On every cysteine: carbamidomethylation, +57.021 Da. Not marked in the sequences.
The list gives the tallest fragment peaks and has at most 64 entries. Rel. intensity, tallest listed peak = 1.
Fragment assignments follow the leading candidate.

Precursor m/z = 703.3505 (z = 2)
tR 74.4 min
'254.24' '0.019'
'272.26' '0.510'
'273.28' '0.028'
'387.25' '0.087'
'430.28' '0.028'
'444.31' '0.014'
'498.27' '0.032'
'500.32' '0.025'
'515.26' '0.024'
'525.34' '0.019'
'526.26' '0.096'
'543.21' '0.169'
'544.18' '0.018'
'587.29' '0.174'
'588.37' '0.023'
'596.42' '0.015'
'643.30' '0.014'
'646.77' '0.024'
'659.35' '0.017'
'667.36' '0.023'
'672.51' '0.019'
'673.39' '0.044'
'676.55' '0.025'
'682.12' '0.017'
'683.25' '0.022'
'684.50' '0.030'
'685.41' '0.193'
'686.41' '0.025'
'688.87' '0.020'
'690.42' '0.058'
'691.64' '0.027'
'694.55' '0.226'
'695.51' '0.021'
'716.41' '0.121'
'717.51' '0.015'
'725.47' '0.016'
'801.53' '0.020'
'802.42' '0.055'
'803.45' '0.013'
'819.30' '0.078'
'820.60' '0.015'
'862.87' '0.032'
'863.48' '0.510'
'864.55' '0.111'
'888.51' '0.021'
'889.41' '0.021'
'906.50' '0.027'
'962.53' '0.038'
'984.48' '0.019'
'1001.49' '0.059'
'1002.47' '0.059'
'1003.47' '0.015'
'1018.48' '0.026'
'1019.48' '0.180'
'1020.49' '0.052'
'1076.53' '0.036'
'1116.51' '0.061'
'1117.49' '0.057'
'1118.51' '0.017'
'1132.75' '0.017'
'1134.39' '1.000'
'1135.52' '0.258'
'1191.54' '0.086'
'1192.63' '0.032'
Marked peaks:
272.26	y2
387.25	y3
500.32	y4
515.26	a5
526.26	b5-17
543.21	b5
544.18	b5 iso1
587.29	y5
588.37	y5 iso1
646.77	y11(2+)
673.39	b6-17
690.42	b6
694.55	precursor-18(2+)
716.41	y6
717.51	y6 iso1
802.42	b7-17
803.45	b7-17 iso1
819.30	b7
863.48	y7
864.55	y7 iso1
888.51	b8-18
906.50	b8
962.53	y8
1001.49	b9-18
1019.48	b9
1020.49	b9 iso1
1076.53	y9
1116.51	b10-18
1134.39	b10
1135.52	b10 iso1
1191.54	y10
1192.63	y10 iso1
ID: ITDNVFESLDPR
Confidence in the match: 99%
Formula: C61H96N16O22
Error: -1.5 ppm
Intensity explained: 82%
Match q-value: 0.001
From protein: DNA-directed RNA polymerase subunit beta' (rpoC, O51349)
Location: 1073-1084
Precursor neutral mass: 1404.686 Da
Order not shown by the fragments: P11-R12

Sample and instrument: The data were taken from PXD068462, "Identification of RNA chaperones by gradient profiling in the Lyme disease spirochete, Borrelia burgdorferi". The material is from Borreliella burgdorferi. Gradient profiling of Borrelia burgdorferi lysate on a glycerol gradient to find RNA-binding proteins that co-sediment with small RNAs and nascent mRNAs. Proteins in each gradient fraction of one lysate were identified by label-free LC-MS/MS; candidate proteins were then tested for RNA chaperone activity in vitro. Conditions of this sample: run type: fraction series; strain: B31-5A4; material: cell lysate; medium: BSK-II medium; extract: glycerol gradient 10-40% fraction; fraction: fraction 5. The peptides result from digestion with trypsin. Instrument and fragmentation method: LTQ Orbitrap Velos, CID. Fragment m/z values are accurate only to about 0.5.